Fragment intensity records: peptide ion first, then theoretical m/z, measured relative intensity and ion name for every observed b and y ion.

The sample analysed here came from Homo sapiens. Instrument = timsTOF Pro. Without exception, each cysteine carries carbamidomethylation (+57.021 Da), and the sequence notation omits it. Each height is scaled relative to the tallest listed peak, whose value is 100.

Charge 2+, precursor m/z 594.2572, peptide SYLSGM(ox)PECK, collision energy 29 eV
(251.1026 63) "b2"
(307.1435 78) "y2"
(364.1867 50) "b3"
(436.1860 45) "y3"
(533.2388 42) "y4"
(655.2756 33) "b6"
(680.2742 25) "y5"
(737.2957 41) "y6"
(824.3277 100) "y7"
(937.4117 64) "y8"

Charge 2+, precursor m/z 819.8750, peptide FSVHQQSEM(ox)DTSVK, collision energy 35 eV
(471.2350 90) "b4"
(599.2936 38) "b5"
(696.3232 100) "y6"
(814.3842 70) "b7"
(912.3979 42) "y8"
(1168.5150 74) "y10"

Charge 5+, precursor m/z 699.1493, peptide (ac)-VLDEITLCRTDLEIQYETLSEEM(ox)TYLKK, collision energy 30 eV
(499.2399 65) "b4"
(679.8472 73) "y11²⁺"
(744.3685 100) "y12²⁺"
(1003.0010 50) "b16²⁺"
(1218.1041 96) "b20²⁺"

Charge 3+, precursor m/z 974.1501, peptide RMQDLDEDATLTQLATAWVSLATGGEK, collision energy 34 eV
(333.1768 61) "y3"
(390.1983 46) "y4"
(491.2460 45) "y5"
(559.7957 46) "y11²⁺"
(562.2831 49) "y6"
(588.2535 52) "b10²⁺"
(644.7955 76) "b11²⁺"
(645.8381 52) "y13²⁺"
(675.3672 26) "y7"
(759.3454 63) "b6"
(762.3992 18) "y8"
(815.8907 76) "b14²⁺"
(851.4092 47) "b15²⁺"
(861.4677 31) "y9"
(873.4753 6) "y17²⁺"
(901.9331 48) "b16²⁺"
(937.4517 38) "b17²⁺"
(1047.5470 100) "y10"
(1074.4520 45) "b9"
(1080.0255 32) "b19²⁺"
(1081.5524 24) "y21²⁺"
(1118.5841 31) "y11"
(1123.5415 27) "b20²⁺"
(1180.0836 12) "b21²⁺"
(1219.6317 37) "y12"

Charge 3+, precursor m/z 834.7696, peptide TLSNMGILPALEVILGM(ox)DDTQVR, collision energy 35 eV
(503.2936 46) "y4"
(547.2545 100) "b5"
(836.9324 54) "y15²⁺"
(893.4744 89) "y16²⁺"
(937.4044 41) "y8"
(978.5272 85) "y18²⁺"
(1050.4884 46) "y9"

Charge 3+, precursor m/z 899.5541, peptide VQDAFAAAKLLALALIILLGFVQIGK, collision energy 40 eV
(656.8848 62) "b13²⁺"
(692.4034 66) "b14²⁺"
(748.4352 100) "y7"
(748.9454 95) "b15²⁺"
(805.4874 52) "b16²⁺"
(861.5193 50) "y8"
(862.0295 21) "b17²⁺"
(918.5715 83) "b18²⁺"
(974.6033 60) "y9"
(1087.6874 73) "y10"
(1200.7715 57) "y11"

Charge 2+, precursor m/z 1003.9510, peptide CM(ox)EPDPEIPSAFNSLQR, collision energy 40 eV
(503.2936 100) "y4"
(617.3365 40) "y5"
(649.1956 42) "b5"
(764.4050 81) "y6"
(988.3751 70) "b8"
(1019.5269 61) "y9"
(1132.6110 24) "y10"
(1570.7860 43) "y14"

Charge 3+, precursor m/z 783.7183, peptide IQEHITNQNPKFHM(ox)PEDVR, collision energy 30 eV
(242.1499 61) "b2"
(389.2143 77) "y3"
(636.3137 89) "y10²⁺"
(867.9227 80) "b14²⁺"
(899.4040 85) "y7"
(980.9703 100) "b16²⁺"
(1038.4838 49) "b17²⁺"
(1054.5026 73) "y17²⁺"

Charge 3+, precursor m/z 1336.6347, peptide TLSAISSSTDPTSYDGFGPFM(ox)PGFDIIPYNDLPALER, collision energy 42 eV
(573.3243 62) "b6"
(594.3064 68) "y10²⁺"
(650.8484 54) "y11²⁺"
(848.4360 38) "b9"
(963.4630 40) "b10"
(1062.5271 8) "y18²⁺"
(1111.0536 100) "y19²⁺"
(1161.5634 45) "b12"
(1411.6587 34) "b14"

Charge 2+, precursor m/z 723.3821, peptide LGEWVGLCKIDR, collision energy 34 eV
(300.1554 100) "b3"
(403.2299 98) "y3"
(642.3246 58) "b6"
(691.3556 54) "y5"
(804.4396 5) "y6"
(960.5295 96) "y8"
(1043.5343 26) "b9"
(1146.6089 34) "y9"

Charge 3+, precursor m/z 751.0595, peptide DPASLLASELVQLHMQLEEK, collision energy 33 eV
(597.3243 42) "b6"
(884.4691 100) "y15²⁺"
(997.5201 70) "b10"
(1027.5240 80) "y8"
(1155.5826 38) "y9"

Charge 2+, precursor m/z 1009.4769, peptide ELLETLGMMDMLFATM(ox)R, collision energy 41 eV
(322.1544 49) "y2"
(356.2180 100) "b3"
(586.3083 52) "b5"
(641.3076 36) "y5"
(754.3916 29) "y6"
(1000.4590 20) "y8"
(1377.6462 38) "b12"

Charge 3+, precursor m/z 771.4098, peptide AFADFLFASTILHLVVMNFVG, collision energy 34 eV
(405.1768 100) "b4"
(552.2453 99) "b5"
(665.3293 20) "b6"
(666.3279 31) "y6"
(717.8745 96) "b13²⁺"
(812.3978 39) "b7"
(823.9507 66) "b15²⁺"
(824.4500 80) "y15²⁺"
(873.4849 50) "b16²⁺"
(883.4349 43) "b8"
(996.0266 31) "b18²⁺"

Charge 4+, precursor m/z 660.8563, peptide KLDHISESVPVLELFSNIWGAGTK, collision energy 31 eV
(412.2191 89) "b7²⁺"
(603.3299 98) "b11²⁺"
(619.3198 8) "y6"
(661.8406 93) "y12²⁺"
(846.4468 100) "y8"
(933.4789 65) "y9"
(1009.5313 48) "b9"
(1193.6313 42) "y11"